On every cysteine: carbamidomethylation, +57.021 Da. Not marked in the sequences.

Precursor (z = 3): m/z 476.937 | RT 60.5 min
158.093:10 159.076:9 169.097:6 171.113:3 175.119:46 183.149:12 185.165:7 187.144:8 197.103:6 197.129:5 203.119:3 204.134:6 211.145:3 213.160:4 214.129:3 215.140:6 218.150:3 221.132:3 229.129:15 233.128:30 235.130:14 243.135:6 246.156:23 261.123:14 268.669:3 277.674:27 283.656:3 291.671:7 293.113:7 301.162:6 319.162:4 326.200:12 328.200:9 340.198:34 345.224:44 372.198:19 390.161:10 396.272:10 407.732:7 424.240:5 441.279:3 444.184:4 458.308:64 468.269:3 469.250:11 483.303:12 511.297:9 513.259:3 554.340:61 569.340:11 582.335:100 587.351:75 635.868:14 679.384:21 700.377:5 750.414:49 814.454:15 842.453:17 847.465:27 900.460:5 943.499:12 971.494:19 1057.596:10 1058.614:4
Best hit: ASGRPIPYEIVAR (prob. 99%)
Elemental formula: C64H105N19O18; Theoretical neutral mass: 1427.7885 Da; Intensity explained: 84%; Bonds covered: 10 of 12; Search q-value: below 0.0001; Protein: UDP-glucose 4-epimerase (Rmet_3676, Q1LH28); Location: 280-292; Organism: Cupriavidus metallidurans
Matched peaks: 175.119 is y1, 246.156 is y2, 345.224 is y3, 458.308 is y4, 587.351 is y5, 750.414 is y6, 847.465 is y7, 424.240 is y7²⁺, 1057.596 is y9, 635.868 is y11²⁺, 159.076 is b2, 372.198 is b4, 469.250 is b5, 235.130 is b5²⁺, 582.335 is b6, 291.671 is b6²⁺, 679.384 is b7, 340.198 is b7²⁺, 842.453 is b8, 971.494 is b9, 158.093 is y1-NH3, 229.129 is y2-NH3, 328.200 is y3-NH3, 441.279 is y4-NH3, 569.340 is y5-H2O, 554.340 is a6, 814.454 is a8, 943.499 is a9, 171.113 is internal VA, 183.149 is internal PI-CO, 185.165 is internal IV-CO, 211.145 is internal PI, 213.160 is internal IV, 214.129 is internal GR, 215.140 is internal EI-CO, 233.128 is internal PY-CO, 243.135 is internal EI, 261.123 is internal PY, 293.113 is internal YE, 301.162 is internal SGR

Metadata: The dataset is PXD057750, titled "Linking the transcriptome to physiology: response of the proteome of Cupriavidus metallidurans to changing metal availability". Species sampled: Cupriavidus metallidurans CH34. Conditions of this sample: medium: Tris-buffered mineral salt medium with sodium gluconate. Peptides were generated by digestion with trypsin. Fragmentation was carried out by HCD, with Orbitrap Exploris 480 as the instrument.